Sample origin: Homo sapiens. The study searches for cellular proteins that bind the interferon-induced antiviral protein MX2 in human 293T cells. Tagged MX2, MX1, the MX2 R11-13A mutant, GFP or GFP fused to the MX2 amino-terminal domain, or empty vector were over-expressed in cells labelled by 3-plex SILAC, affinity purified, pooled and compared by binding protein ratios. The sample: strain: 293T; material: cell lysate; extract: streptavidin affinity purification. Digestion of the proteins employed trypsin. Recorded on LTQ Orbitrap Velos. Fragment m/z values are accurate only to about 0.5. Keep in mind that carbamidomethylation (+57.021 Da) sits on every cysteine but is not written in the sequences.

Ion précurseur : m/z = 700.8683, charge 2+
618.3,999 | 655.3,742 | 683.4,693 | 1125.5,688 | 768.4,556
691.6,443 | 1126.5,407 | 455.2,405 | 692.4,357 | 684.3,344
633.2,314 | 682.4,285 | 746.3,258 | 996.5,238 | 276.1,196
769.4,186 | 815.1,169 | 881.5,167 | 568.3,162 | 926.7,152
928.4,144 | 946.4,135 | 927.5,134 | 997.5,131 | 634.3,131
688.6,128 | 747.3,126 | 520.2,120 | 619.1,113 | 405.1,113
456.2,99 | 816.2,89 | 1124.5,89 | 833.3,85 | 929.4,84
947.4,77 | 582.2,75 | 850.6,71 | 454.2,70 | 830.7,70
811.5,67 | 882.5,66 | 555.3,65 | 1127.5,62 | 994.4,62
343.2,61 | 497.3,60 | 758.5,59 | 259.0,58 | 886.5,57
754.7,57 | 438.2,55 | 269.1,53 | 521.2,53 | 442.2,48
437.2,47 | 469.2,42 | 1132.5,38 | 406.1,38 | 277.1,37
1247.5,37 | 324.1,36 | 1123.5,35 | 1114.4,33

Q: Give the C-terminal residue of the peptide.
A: Lysine (K).

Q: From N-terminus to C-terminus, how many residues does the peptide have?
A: It contains 11 residues.

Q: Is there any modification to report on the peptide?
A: Yes, the peptide has a heavy SILAC label on K11.

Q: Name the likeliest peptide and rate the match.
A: FQEDIISIWNK(+8)
Match probability: 99%

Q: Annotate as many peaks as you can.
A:
| m/z | ion |
|---|---|
| 269.1 | y2 |
| 455.2 | y3 |
| 568.3 | y4 |
| 655.3 | y5 |
| 768.4 | y6 |
| 881.5 | y7 |
| 996.5 | y8 |
| 1125.5 | y9 |
| 276.1 | b2 |
| 405.1 | b3 |
| 520.2 | b4 |
| 633.2 | b5 |
| 746.3 | b6 |
| 833.3 | b7 |
| 946.4 | b8 |
| 1132.5 | b9 |
| 437.2 | y3-H2O |
| 438.2 | y3-NH3 |
| 618.3 | y10-H2O^2 |
| 259.0 | b2-NH3 |
| 928.4 | b8-H2O |
| 1114.4 | b9-H2O |
| 691.6 | parent-H2O^2 |
| 406.1 | b3 M+1 |
| 456.2 | y3 M+1 |
| 521.2 | b4 M+1 |
| 634.3 | b5 M+1 |
| 747.3 | b6 M+1 |
| 769.4 | y6 M+1 |
| 882.5 | y7 M+1 |
| 947.4 | b8 M+1 |
| 997.5 | y8 M+1 |
| 1126.5 | y9 M+1 |